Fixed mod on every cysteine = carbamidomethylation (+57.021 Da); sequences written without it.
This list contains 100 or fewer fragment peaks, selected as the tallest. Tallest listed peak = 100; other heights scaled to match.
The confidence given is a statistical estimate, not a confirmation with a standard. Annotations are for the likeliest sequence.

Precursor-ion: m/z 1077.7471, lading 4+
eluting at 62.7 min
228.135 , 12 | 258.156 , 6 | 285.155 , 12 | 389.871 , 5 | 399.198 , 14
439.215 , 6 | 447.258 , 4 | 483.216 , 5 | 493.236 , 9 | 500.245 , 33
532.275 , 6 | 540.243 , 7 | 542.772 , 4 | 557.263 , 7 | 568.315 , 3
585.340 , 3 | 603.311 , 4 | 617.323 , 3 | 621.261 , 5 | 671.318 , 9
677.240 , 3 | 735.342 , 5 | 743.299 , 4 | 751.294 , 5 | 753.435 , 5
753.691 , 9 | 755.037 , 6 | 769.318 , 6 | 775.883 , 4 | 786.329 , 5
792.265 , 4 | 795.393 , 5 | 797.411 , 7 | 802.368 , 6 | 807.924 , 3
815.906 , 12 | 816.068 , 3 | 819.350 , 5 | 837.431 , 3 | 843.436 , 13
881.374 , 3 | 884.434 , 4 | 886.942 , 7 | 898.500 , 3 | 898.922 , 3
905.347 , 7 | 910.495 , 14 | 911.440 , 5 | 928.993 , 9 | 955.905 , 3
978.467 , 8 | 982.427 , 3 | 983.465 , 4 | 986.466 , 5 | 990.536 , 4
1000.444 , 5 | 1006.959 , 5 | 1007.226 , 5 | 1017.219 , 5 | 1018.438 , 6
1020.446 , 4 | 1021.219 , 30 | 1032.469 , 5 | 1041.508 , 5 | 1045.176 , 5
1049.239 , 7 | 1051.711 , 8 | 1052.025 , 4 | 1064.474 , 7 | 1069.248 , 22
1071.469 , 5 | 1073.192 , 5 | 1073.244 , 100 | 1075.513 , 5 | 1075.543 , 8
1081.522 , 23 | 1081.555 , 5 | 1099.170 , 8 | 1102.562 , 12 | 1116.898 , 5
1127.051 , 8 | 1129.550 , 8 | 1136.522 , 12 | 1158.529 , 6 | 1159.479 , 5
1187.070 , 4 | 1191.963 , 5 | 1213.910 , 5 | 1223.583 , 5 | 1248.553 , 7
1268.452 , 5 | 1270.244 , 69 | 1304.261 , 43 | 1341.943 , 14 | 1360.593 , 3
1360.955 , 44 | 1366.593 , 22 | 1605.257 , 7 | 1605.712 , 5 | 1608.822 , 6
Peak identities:
228.135,b(2)
285.155,b(3)
399.198,b(4)
439.215,y(3)
483.216,b(5)-NH3
500.245,b(5)
540.243,b(6)-NH3
557.263,b(6)
671.318,b(7)
753.691,y(19)^3+
769.318,b(8)-NH3
786.329,b(8)
795.393,y(6)
802.368,y(13)^2+
978.467,y(25)^3+
1049.239,y(37)^4+
1073.244,precursor-H2O^4+
1099.170,y(28)^3+
1158.529,b(11)-H2O
1159.479,b(11)-NH3
1248.553,y(10)
1270.244,y(33)^3+
1341.943,y(35)^3+
1360.955,y(36)^3+
Leading candidate: NLGNTGNDNLYAQMIEDADGLDKIENLQSHDNNEIYEK, 90%
PTMs: none
Intensity explained: 43%
Neutral mass: 4306.959 Da

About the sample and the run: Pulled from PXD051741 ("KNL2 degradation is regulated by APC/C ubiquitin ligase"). Sample: Arabidopsis thaliana. Conditions of this sample: extract: IgG bead affinity purification, in-gel tryptic digest. Digestion was done with trypsin. The peptides were measured on maXis.